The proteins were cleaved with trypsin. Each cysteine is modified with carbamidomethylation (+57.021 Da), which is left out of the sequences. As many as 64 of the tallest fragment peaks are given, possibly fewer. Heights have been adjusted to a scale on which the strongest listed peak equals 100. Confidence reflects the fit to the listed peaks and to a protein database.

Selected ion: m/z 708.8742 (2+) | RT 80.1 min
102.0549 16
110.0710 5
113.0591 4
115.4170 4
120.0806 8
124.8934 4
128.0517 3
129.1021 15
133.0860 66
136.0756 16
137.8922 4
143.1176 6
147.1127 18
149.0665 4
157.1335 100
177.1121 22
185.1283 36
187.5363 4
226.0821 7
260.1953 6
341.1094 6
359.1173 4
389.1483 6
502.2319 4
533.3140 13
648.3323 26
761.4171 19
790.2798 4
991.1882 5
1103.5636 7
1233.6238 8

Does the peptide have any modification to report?
Negative.

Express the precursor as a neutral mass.
1415.734 Da, found by subtracting 1.00728 from the m/z and multiplying the difference by 2.

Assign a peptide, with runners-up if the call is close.
AIENDLIDCLLK
Confidence in the match: 99%

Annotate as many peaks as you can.
a2: 157.1335
b2: 185.1283
y5: 648.3323
y6: 761.4171
y1: 147.1127
immonium E: 102.0549
y1-H2O: 129.1021
y4: 533.3140
y9: 1103.5636
y2: 260.1953
int. END-H2O: 341.1094
int. IDC: 389.1483
int. LIDC: 502.2319
int. END: 359.1173